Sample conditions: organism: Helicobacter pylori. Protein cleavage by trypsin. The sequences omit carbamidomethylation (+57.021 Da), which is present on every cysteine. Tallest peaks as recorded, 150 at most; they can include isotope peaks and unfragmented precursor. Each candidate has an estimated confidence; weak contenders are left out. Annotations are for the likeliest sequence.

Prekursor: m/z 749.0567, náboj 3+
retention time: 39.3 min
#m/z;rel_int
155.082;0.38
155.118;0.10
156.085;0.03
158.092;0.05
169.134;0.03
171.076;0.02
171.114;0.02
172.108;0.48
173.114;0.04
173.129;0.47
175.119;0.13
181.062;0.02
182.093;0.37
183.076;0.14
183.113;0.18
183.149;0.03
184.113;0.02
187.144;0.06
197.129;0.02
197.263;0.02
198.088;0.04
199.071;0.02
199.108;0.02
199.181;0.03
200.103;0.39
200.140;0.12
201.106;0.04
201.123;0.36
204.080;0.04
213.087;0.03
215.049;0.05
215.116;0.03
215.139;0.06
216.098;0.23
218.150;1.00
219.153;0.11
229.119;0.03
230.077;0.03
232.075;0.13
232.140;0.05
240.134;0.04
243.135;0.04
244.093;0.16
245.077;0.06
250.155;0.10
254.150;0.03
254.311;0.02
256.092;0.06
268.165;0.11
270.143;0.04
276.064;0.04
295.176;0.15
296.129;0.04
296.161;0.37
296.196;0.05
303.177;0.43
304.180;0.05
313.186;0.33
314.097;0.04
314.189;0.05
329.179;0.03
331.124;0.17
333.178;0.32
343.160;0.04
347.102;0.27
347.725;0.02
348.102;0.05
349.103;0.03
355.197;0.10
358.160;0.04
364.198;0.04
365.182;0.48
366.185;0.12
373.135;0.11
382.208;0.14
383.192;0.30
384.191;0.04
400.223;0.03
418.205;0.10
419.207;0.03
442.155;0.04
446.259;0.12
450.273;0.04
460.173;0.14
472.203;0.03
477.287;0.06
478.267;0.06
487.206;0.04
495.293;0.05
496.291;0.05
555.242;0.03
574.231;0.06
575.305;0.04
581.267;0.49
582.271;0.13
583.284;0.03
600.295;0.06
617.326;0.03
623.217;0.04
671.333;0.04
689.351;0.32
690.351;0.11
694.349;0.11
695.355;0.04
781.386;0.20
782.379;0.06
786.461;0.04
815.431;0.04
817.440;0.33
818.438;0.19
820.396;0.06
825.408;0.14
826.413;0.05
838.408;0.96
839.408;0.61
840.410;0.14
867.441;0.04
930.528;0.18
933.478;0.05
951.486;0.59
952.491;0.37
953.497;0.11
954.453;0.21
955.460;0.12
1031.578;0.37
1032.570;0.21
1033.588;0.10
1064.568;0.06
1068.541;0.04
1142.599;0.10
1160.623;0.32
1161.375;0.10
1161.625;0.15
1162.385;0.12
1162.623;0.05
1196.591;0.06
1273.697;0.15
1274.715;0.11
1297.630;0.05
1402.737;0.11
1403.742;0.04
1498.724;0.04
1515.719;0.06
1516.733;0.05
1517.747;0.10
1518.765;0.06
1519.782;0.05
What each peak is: y2 at 218.150, y3 at 333.178, y4 at 446.259, y5 at 575.305, y6 at 689.351, y7 at 817.440, y8 at 930.528, y9 at 1031.578, y10 at 1160.623, y11 at 1273.697, y12 at 1402.737, y13 at 1517.747, b2 at 200.103, b3 at 313.186, b4 at 400.223, y2-H2O at 200.140, y2-NH3 at 201.123, y4-NH3++ at 215.116, y6-H2O at 671.333, y10-H2O at 1142.599, b2-H2O at 182.093, b2-NH3 at 183.076, b3-H2O at 295.176, b3-NH3 at 296.161, b4-H2O at 382.208, b4-NH3 at 383.192, b5-H2O at 495.293, b8-H2O at 825.408, b9-H2O at 954.453, b11-H2O at 1196.591, b12-H2O at 1297.630, a2 at 172.108, int TL-CO at 187.144, int TL-H2O at 197.129, int SQ-H2O at 198.088, int TL at 215.139, int SQ at 216.098, int ID at 229.119, int EL at 243.135, int QD at 244.093, int DE at 245.077, int LSQ at 329.179, int SQD at 331.124, int DEL at 358.160, int QDE at 373.135, int SQDE at 460.173, int NEID at 472.203, int DELE at 487.206, a2 M+1 at 173.114, b2 M+1 at 201.106, y2 M+1 at 219.153, b3 M+1 at 314.189, b4-NH3 M+1 at 384.191, y6 M+1 at 690.351, y7 M+1 at 818.438, b8-H2O M+1 at 826.413, b9-H2O M+1 at 955.460, y9 M+1 at 1032.570, y9 M+2 at 1033.588, y10 M+1 at 1161.625, y10 M+2 at 1162.623, y11 M+1 at 1274.715, y12 M+1 at 1403.742, y13 M+1 at 1518.765, y13 M+2 at 1519.782
Call: QALSLSQDELETLKNEIDAK
Probability: 0.99
Competing matches: none close
PTMs: none; Chemical formula: C95H161N25O37; Precursor error: -0.1 ppm; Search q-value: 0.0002; Source protein: Glutamyl-tRNA(Gln) amidotransferase subunit A (gatA, P56114); Precursor neutral mass: 2244.148 Da; Residues the ladder does not order: Q1-A2, L5-Q7, A19-K20